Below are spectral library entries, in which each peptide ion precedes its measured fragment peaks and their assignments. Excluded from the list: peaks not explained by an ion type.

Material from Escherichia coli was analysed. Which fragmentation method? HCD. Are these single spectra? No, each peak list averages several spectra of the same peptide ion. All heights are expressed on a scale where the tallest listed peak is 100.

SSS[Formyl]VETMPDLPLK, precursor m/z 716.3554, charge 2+
    MZ=102.055|INT=20 = imm(E)
    MZ=104.053|INT=18 = imm(M)
    MZ=129.103|INT=73 = y1-H2O+
    MZ=130.087|INT=23 = y1-NH3+
    MZ=147.077|INT=19 = a2+
    MZ=147.113|INT=47 = y1+
    MZ=157.061|INT=18 = b2-H2O+
    MZ=175.072|INT=16 = b2+
    MZ=260.197|INT=15 = y2+
    MZ=272.088|INT=27 = b3-H2O+
    MZ=290.098|INT=15 = b3+
    MZ=357.250|INT=100 = y3+
    MZ=470.335|INT=41 = y4+
    MZ=682.415|INT=94 = y6+
    MZ=813.460|INT=35 = y7+
    MZ=914.502|INT=48 = y8+
    MZ=1025.537|INT=13 = y9-H2O+
    MZ=1043.546|INT=34 = y9+
Reliability: fairly confident

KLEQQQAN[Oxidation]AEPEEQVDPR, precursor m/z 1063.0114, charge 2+
    MZ=175.118|INT=3 = y1+
    MZ=255.145|INT=1 = y2-NH3+
    MZ=257.124|INT=1 = int QQ
    MZ=272.171|INT=100 = y2+
    MZ=371.230|INT=1 = b3+
    MZ=387.197|INT=2 = y3+
    MZ=610.321|INT=1 = b5-NH3+
    MZ=614.326|INT=3 = y5+
    MZ=627.342|INT=1 = b5+
    MZ=738.369|INT=2 = b6-NH3+
    MZ=743.368|INT=2 = y6+
    MZ=755.406|INT=2 = b6+
    MZ=956.484|INT=2 = b8+
    MZ=969.462|INT=14 = y8+
    MZ=1027.515|INT=3 = b9+
    MZ=1054.009|INT=2 = p-H2O++
    MZ=1054.513|INT=6 = p-NH3++
    MZ=1098.517|INT=2 = y9+
    MZ=1128.561|INT=1 = a10+
    MZ=1139.539|INT=1 = b10-NH3+
    MZ=1156.560|INT=12 = b10+
    MZ=1169.550|INT=3 = y10+
    MZ=1370.609|INT=4 = y12+
    MZ=1382.646|INT=2 = b12+
    MZ=1481.644|INT=1 = y13-NH3+
    MZ=1498.669|INT=2 = y13+
    MZ=1511.679|INT=1 = b13+
    MZ=1626.721|INT=2 = y14+
    MZ=1738.812|INT=1 = b15+
    MZ=1739.792|INT=2 = b15+ 13C
    MZ=1836.816|INT=3 = b16-NH3+
    MZ=1853.860|INT=20 = b16+
Reliability: confident

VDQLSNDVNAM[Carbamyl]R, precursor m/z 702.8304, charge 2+
    MZ=101.071|INT=43 = imm(Q)
    MZ=175.119|INT=22 = y1+
    MZ=187.108|INT=8 = a2+
    MZ=214.154|INT=8 = int QL-CO
    MZ=215.102|INT=18 = b2+
    MZ=242.150|INT=5 = int QL
    MZ=244.093|INT=24 = int DQ
    MZ=315.166|INT=6 = a3+
    MZ=325.151|INT=3 = b3-H2O+
    MZ=343.161|INT=60 = b3+
    MZ=349.165|INT=8 = y2+
    MZ=357.177|INT=7 = int DQL
    MZ=420.202|INT=11 = y3+
    MZ=428.250|INT=4 = a4+
    MZ=456.243|INT=7 = b4+
    MZ=534.245|INT=26 = y4+
    MZ=586.777|INT=13 = y10-H2O++
    MZ=633.313|INT=25 = y5+
    MZ=748.340|INT=18 = y6+
    MZ=862.383|INT=31 = y7+
    MZ=931.400|INT=3 = y8-H2O+
    MZ=932.393|INT=10 = y8-NH3+
    MZ=949.414|INT=100 = y8+
    MZ=1045.478|INT=4 = y9-NH3+
    MZ=1062.500|INT=37 = y9+
    MZ=1173.531|INT=5 = y10-NH3+
    MZ=1190.556|INT=4 = y10+
    MZ=1305.582|INT=4 = y11+
Reliability: confident

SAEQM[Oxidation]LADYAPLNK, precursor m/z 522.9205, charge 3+
    MZ=101.071|INT=6 = imm(Q)
    MZ=102.055|INT=6 = imm(E)
    MZ=104.053|INT=6 = imm(M)
    MZ=129.102|INT=8 = y1-H2O+
    MZ=131.081|INT=15 = y2++
    MZ=147.112|INT=6 = y1+
    MZ=159.076|INT=27 = b2+
    MZ=201.087|INT=4 = int AE
    MZ=240.098|INT=15 = int EQ-H2O
    MZ=244.129|INT=4 = y2-NH3+
    MZ=258.108|INT=21 = int EQ
    MZ=261.155|INT=21 = y2+
    MZ=288.118|INT=17 = b3+
    MZ=325.186|INT=8 = int PLN
    MZ=329.145|INT=5 = int AEQ
    MZ=398.166|INT=5 = b4-H2O+
    MZ=416.177|INT=20 = b4+
    MZ=453.279|INT=4 = y4-H2O+
    MZ=454.266|INT=10 = y4-NH3+
    MZ=471.291|INT=100 = y4+
    MZ=542.329|INT=20 = y5+
    MZ=705.392|INT=18 = y6+
    MZ=820.419|INT=27 = y7+
    MZ=891.456|INT=56 = y8+
    MZ=1004.539|INT=40 = y9+
Reliability: confident

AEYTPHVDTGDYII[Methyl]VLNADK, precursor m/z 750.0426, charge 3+
    MZ=173.092|INT=45 = a2+
    MZ=185.165|INT=4 = int VL-CO
    MZ=186.087|INT=8 = int NA
    MZ=199.180|INT=17 = int I[Methyl]V-CO
    MZ=201.087|INT=30 = b2+
    MZ=207.124|INT=4 = int PH-CO
    MZ=213.159|INT=4 = int VL
    MZ=227.175|INT=14 = int I[Methyl]V
    MZ=228.134|INT=9 = int LN
    MZ=235.118|INT=20 = int PH
    MZ=262.139|INT=20 = y2+
    MZ=265.118|INT=8 = int YT
    MZ=333.176|INT=23 = y3+
    MZ=334.186|INT=9 = int PHV
    MZ=352.164|INT=12 = int HVD
    MZ=398.239|INT=8 = int VLNA
    MZ=414.198|INT=8 = int LNAD
    MZ=447.219|INT=46 = y4+
    MZ=543.276|INT=5 = y5-NH3+
    MZ=560.304|INT=72 = y5+
    MZ=659.371|INT=90 = y6+
    MZ=786.471|INT=100 = y7+
    MZ=798.375|INT=11 = b7+
    MZ=899.557|INT=17 = y8+
    MZ=1186.500|INT=65 = b11+
    MZ=1321.564|INT=9 = a12+
    MZ=1349.563|INT=61 = b12+
    MZ=1462.649|INT=18 = b13+
Reliability: confident